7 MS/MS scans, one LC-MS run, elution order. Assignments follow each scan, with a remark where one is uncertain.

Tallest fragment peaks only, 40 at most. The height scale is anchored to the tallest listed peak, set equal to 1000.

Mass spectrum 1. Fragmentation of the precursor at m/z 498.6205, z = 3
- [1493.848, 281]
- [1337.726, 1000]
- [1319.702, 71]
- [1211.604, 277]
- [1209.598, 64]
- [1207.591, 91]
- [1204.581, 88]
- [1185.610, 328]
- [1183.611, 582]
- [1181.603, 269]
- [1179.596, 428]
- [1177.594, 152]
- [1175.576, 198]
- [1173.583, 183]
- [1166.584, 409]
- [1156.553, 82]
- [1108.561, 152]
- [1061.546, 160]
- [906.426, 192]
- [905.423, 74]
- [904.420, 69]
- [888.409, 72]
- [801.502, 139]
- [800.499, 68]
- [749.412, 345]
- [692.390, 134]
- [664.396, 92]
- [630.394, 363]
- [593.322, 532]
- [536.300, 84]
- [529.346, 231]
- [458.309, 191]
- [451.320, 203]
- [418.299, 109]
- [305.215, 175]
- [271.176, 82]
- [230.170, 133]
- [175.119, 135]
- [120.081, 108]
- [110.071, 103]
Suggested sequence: no reliable match

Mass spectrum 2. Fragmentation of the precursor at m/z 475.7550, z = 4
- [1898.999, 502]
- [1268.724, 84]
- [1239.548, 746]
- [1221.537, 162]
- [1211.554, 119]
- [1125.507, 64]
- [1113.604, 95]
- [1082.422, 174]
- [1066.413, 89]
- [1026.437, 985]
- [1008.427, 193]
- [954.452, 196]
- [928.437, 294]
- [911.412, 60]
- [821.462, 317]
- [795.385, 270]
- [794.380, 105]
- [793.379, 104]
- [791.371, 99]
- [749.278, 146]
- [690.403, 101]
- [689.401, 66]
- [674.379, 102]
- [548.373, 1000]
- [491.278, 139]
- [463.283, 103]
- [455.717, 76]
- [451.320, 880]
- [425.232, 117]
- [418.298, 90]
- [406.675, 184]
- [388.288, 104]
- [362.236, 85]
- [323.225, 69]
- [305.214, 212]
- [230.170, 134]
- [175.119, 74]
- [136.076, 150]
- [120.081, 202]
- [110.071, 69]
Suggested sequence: (tmtpro)-GEGPEVDVNLPK(tmtpro) + a calcium ion in place of two protons (+37.947 Da) (site open)
How sure: fairly high
Identified fragments: 548.373 -> y2; 1026.437 -> b7; 451.320 -> y1; 1239.548 -> b9; 305.214 -> whole tag; 1008.427 -> b7-H2O; 1221.537 -> b9-H2O; 491.278 -> b2; 1211.554 -> a9; 463.283 -> a2; 362.236 -> b1; 1125.507 -> b8; 911.412 -> b6

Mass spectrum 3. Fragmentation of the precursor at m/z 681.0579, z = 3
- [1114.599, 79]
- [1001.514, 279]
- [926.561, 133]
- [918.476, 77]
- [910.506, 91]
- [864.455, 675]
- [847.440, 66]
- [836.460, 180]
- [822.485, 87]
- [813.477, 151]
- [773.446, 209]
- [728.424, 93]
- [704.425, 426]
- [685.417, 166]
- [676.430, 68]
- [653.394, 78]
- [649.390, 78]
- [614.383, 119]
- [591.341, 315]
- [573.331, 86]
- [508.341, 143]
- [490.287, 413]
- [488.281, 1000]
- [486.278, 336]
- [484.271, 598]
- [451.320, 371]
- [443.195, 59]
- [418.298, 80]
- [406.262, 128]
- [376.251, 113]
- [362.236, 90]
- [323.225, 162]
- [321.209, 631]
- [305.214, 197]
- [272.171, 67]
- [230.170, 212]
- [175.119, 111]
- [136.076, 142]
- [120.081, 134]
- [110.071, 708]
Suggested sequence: (tmtpro)-AGGTLC(cam)HILGAAYK(tmtpro) picked at isotope +1
How sure: high
Identified fragments: 110.071 -> imm H; 864.455 -> b6; 704.425 -> b5; 451.320 -> y1; 591.341 -> b4; 1001.514 -> b7; 305.214 -> whole tag; 836.460 -> a6; 685.417 -> y3; 813.477 -> y5; 136.076 -> imm Y; 926.561 -> y6; 614.383 -> y2; 376.251 -> b1; 573.331 -> b4-H2O; 1114.599 -> b8; 676.430 -> a5

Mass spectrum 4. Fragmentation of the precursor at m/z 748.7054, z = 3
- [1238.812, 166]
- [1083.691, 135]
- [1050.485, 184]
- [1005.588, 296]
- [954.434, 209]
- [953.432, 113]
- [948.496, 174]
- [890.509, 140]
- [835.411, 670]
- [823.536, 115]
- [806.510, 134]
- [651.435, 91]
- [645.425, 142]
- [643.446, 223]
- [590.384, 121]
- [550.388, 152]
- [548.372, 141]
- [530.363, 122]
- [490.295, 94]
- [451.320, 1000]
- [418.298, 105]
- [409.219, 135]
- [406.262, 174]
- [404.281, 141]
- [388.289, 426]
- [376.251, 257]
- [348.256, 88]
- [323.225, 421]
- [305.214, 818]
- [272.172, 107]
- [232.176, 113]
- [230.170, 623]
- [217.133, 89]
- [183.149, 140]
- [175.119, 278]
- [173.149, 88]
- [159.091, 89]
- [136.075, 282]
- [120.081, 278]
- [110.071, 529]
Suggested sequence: (tmtpro)-ANTEDLPFPPASSSDSFR picked at isotope +2
How sure: fairly high
Identified fragments: 305.214 -> whole tag; 835.411 -> b5; 120.081 -> imm F; 175.119 -> y1; 376.251 -> b1; 954.434 -> y9 13C; 1050.485 -> y10; 948.496 -> b6; 409.219 -> y3; 953.432 -> y9; 490.295 -> b2; 348.256 -> a1

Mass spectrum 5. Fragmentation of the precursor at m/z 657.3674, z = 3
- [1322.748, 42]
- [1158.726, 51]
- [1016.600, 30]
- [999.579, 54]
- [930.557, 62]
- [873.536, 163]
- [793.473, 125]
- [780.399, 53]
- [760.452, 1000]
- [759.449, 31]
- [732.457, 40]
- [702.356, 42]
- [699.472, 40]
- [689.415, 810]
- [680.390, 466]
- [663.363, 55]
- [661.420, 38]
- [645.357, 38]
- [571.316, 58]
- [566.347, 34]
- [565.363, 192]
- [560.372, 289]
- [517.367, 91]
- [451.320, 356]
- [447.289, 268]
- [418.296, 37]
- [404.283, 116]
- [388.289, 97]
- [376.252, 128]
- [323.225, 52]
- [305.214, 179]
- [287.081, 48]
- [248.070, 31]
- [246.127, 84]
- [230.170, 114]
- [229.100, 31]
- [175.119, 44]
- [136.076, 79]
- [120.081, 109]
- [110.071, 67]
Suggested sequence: (tmtpro)-AALEALGSC(cam)LN(deam)NK(tmtpro)
How sure: low
Close rivals: (tmtpro)-AALEALGSC(cam)LNN(deam)K(tmtpro) - low
Positional isomers that this scan does not fully resolve.
Identified fragments for the leading candidate: 760.452 -> b5; 689.415 -> b4; 680.390 -> y3; 451.320 -> y1; 560.372 -> b3; 447.289 -> b2; 565.363 -> y2; 305.214 -> whole tag; 873.536 -> b6; 376.252 -> b1; 793.473 -> y4; 930.557 -> b7; 663.363 -> y3-NH3; 999.579 -> b8-H2O; 732.457 -> a5; 661.420 -> a4; 248.070 -> internal-SC(cam)

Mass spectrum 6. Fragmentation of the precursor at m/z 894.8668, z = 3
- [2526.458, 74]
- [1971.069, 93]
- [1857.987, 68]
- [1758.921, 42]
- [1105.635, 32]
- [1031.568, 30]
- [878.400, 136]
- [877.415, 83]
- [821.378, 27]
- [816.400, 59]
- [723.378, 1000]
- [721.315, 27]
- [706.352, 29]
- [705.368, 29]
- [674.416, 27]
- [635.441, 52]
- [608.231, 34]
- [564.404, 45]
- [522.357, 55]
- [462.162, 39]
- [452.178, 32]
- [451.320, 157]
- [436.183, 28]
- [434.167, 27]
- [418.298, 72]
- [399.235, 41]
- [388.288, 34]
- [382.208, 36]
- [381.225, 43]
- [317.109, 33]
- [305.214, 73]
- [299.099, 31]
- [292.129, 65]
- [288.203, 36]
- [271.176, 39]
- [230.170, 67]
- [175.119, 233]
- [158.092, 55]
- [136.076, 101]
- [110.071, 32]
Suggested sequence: (tmtpro)-LQQLEDK(tmtpro)LNN(deam)ELLAK(tmtpro)
How sure: low
Close rivals: (tmtpro)-LQQLEDK(tmtpro)LN(deam)NELLAK(tmtpro) - low
Positional isomers that this scan does not fully resolve.
Identified fragments for the leading candidate: 451.320 -> y1; 305.214 -> whole tag; 418.298 -> b1; 522.357 -> y2; 635.441 -> y3; 1031.568 -> b6; 674.416 -> b3

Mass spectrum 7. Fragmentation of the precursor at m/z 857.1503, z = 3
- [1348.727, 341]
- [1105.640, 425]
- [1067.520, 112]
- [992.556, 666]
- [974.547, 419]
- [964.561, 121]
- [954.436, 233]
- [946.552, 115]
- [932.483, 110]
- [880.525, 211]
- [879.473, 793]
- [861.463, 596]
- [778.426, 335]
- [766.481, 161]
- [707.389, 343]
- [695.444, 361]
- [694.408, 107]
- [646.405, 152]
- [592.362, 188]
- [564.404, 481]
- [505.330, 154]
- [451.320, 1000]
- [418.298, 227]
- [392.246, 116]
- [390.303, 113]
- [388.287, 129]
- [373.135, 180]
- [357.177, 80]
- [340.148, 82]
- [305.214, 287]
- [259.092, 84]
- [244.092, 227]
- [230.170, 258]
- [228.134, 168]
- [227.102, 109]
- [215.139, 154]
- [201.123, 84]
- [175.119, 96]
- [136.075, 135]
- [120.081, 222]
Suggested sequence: (tmtpro)-SLSN(deam)ATIINEEVLNAMLK(tmtpro)
How sure: high
Identified fragments: 451.320 -> y1; 879.473 -> b6; 992.556 -> b7; 861.463 -> b6-H2O; 564.404 -> y2; 1105.640 -> b8; 974.547 -> b7-H2O; 695.444 -> y3; 707.389 -> b4; 1348.727 -> b10; 778.426 -> b5; 305.214 -> whole tag; 244.092 -> internal-NE; 880.525 -> y5; 592.362 -> b3; 373.135 -> internal-NEE; 228.134 -> internal-IN; 766.481 -> y4; 505.330 -> b2; 215.139 -> internal-TI; 964.561 -> a7; 392.246 -> b1; 259.092 -> internal-EE; 201.123 -> internal-LS; 357.177 -> internal-INE

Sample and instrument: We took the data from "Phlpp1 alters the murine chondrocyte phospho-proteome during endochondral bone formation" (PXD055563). This one is from Mus musculus. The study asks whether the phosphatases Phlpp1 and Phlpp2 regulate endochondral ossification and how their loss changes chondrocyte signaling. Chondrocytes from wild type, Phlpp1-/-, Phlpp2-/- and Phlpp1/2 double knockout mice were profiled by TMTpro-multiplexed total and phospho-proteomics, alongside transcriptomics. Proteins were subjected to digestion with trypsin. Spectra from Orbitrap Fusion Lumos.